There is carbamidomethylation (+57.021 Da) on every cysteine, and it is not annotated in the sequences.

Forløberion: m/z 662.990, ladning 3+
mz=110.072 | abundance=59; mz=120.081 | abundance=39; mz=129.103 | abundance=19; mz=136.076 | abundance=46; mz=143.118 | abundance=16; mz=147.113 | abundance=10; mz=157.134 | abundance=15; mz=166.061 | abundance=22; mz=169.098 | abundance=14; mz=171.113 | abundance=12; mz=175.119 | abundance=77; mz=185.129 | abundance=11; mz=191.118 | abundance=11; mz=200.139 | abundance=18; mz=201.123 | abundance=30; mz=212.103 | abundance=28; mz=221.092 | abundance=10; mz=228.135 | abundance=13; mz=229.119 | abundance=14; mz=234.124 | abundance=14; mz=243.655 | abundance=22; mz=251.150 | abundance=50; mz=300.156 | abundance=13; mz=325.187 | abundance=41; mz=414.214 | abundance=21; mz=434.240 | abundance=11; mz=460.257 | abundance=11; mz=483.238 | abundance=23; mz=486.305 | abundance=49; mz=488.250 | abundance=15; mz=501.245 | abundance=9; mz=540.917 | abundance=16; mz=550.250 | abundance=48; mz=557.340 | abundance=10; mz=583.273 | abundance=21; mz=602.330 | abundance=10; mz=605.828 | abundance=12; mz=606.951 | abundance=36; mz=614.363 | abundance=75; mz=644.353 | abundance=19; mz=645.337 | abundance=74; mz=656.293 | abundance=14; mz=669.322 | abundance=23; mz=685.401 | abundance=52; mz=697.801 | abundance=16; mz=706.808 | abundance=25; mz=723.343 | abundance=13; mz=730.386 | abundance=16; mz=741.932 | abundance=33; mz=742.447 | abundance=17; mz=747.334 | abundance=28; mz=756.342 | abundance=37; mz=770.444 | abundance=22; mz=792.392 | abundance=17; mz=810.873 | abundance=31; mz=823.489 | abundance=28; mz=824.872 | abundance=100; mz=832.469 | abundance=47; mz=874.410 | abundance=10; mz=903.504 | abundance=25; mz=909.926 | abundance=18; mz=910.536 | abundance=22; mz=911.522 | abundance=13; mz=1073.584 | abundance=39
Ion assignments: Imm-H = 110.072, y1-18 = 129.103, y1 = 147.113, a2 = 201.123, b2 = 229.119, b8(2+) = 483.238, y7-18 = 645.337, b6 = 723.343, y8 = 792.392
First choice: DLNKDHIEMVESMVAAGK
Estimated probability: 90%
Mods: none
Chemical formula: C83H139N23O29S2
Calculated monoisotopic mass: 1985.9550 Da
Matched intensity: 15%
Bond coverage: 5 of 17
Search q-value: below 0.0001
Protein match: Adenosine 5'-monophosphoramidase HINT3 (Hint3, Q9CPS6)
Taxon: Mus musculus
Another precursor seems to contribute: IHYSPPLPMLR [z=2] - y1 = 175.119, b2 = 251.150, b3 = 414.214, b4 = 501.245, y7 = 823.489, y9 = 1073.584

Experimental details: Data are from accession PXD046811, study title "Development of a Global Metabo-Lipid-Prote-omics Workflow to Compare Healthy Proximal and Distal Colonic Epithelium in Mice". Origin (species): Mus musculus. Proteolytic enzyme: trypsin. Fragmentation was carried out by HCD, with Q Exactive HF-X as the instrument.